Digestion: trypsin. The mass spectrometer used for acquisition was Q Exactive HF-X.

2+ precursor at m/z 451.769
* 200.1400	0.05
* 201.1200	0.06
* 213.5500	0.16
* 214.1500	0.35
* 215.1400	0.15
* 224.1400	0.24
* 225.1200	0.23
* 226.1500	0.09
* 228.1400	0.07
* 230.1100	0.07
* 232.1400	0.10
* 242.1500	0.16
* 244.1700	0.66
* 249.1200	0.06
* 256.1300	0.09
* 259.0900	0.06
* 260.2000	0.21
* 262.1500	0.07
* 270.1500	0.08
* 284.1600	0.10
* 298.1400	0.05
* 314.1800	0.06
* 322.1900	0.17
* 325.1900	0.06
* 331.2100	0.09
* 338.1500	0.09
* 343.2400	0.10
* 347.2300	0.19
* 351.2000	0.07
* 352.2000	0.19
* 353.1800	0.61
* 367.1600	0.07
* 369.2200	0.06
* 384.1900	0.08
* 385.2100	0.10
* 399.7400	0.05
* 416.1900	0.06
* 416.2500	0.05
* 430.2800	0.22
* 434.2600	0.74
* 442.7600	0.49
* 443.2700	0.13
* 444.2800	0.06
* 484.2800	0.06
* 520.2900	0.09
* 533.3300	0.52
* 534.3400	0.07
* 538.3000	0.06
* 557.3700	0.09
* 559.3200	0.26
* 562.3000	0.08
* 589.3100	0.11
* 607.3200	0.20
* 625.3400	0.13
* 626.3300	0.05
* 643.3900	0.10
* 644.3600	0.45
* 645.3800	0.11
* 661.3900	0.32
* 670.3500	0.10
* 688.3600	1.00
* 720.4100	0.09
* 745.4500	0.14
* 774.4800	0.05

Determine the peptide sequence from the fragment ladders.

Taking the precursor at m/z 451.769 with its charge of 2+, we get a neutral mass of 901.523 Da.

y ions in order from the C-terminus, measured from water plus a proton (19.018):
y2 260.2000: +241.1822 = possibly K + L/I (order not shown)
y3 347.2300: +87.0300 = S
y4 434.2600: +87.0300 = S
y5 533.3300: +99.0700 = V
y6 661.3900: +128.0600 = Q
y7 774.4800: +113.0900 = L/I
Difference between MH+ and the last y ion: 128.05 = Q

These steps get as far as QLQVSS(241.1822 Da), leaving the gaps open. Mass does not tell L from I, so L stands for either.

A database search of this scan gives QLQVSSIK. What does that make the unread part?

- IK: calculated 241.179, observed 241.1822
Calculated mass 901.523 Da; observed 901.523 Da.

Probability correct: 99%
Fragment matches: b2-H2O (224.1400); b2-NH3 (225.1200); b2 (242.1500); y2 (260.2000); y6-H2O^2 (322.1900); y3 (347.2300); b3-H2O (352.2000); b3-NH3 (353.1800); y4-H2O (416.2500); y4 (434.2600); precursor-H2O^2 (442.7600); y5 (533.3300); b5-H2O (538.3000); b6-H2O (625.3400); y6-H2O (643.3900); y6-NH3 (644.3600); y6 (661.3900); y7 (774.4800)